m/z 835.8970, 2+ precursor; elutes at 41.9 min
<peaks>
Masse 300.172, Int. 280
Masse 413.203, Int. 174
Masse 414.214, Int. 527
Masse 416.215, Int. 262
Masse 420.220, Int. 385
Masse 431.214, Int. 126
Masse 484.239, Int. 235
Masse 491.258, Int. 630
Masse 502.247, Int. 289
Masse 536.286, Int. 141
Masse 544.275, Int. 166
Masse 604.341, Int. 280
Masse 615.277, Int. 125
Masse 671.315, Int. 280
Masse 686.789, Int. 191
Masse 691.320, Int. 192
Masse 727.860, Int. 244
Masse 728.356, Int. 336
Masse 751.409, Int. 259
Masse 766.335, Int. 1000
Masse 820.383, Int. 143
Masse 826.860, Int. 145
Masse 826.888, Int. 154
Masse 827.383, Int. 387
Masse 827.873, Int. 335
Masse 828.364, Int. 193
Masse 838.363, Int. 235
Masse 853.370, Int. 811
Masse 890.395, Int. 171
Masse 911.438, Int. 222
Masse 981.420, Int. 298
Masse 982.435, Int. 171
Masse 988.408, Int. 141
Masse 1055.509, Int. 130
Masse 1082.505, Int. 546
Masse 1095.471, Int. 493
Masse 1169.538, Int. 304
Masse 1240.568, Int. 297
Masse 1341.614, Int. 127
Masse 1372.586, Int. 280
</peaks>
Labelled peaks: b4-H2O 413.203 | y4 420.220 | b4 431.214 | b5-H2O 484.239 | y5 491.258 | b5 502.247 | y6 604.341 | y13++ 671.315 | y7 751.409 | precursor-H2O++ 826.888 | precursor-NH3++ 827.383 | y8 911.438 | y10 1082.505 | y11 1169.538 | y12 1240.568 | y13 1341.614
Top hit: SE[Methyl]VTASGNC[Carbamidomethyl]FIATGSR (highly likely, 85%)
Theoretical neutral mass: 1669.7730 Da | Precursor mass error: +3.9 ppm | Observed mass: 1669.779 Da

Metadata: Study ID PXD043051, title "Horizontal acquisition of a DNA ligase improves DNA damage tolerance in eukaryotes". This one is from Adineta vaga. Sample details: material: whole animal soluble protein extract. The proteins underwent trypsin digestion. The experiment used timsTOF Pro as its mass spectrometer.